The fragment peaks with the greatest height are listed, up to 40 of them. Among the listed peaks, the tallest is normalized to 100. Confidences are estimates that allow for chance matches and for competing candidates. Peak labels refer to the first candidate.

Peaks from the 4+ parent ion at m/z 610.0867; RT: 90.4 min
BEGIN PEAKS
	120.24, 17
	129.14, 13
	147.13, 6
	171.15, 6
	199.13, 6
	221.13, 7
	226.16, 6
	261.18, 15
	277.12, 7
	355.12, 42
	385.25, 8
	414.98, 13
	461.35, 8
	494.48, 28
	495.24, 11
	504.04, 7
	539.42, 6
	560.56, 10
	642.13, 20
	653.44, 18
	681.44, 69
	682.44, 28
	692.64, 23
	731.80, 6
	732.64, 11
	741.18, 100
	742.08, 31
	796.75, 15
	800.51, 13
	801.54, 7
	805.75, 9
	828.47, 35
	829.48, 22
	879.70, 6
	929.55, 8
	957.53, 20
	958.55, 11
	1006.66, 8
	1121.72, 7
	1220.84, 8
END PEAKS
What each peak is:
- 147.13: y1 +K
- 261.18: y2 +N
- 461.35: y4 +TV
- 1006.66: y8
- 504.04: y8^2
- 560.56: y9^2 +I
- 642.13: y10^2 +Y
- 692.64: y11^2 +T
- 741.18: y12^2 +P
- 494.48: y12^3
- 805.75: y13^2 +E
- 385.25: b3 +DIR
- 539.42: b5 +PG
- 681.44: b7 +AA
- 828.47: b8 +F
- 414.98: b8^2
- 957.53: b9 +E
- 129.14: y1-18
- 653.44: a7
- 800.51: a8
- 929.55: a9
- 120.24: F immonium
- 682.44: b7 13C
- 829.48: b8 13C
- 958.55: b9 13C
Best match: DIRPGAAFEPTYIYRLLTVNK 0.99
Modified residues: none; Chemical formula: C113H177N29O31; Explained intensity: 75%; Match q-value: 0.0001; From protein: Ubiquitin carboxyl-terminal hydrolase 10 (USP10, Q14694); Protein positions: 492-512; Protein's organism: Homo sapiens; Neutral mass: 2436.318 Da

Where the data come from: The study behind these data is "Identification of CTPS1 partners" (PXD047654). Organism of origin: Homo sapiens. Sample conditions: strain: HEK293T; material: cells; extract: GFP-Trap immunoprecipitate, on-bead tryptic digest. Protease: trypsin. The instrument was Orbitrap Fusion, and the fragmentation method was HCD. Fragment tolerance: 0.5 m/z.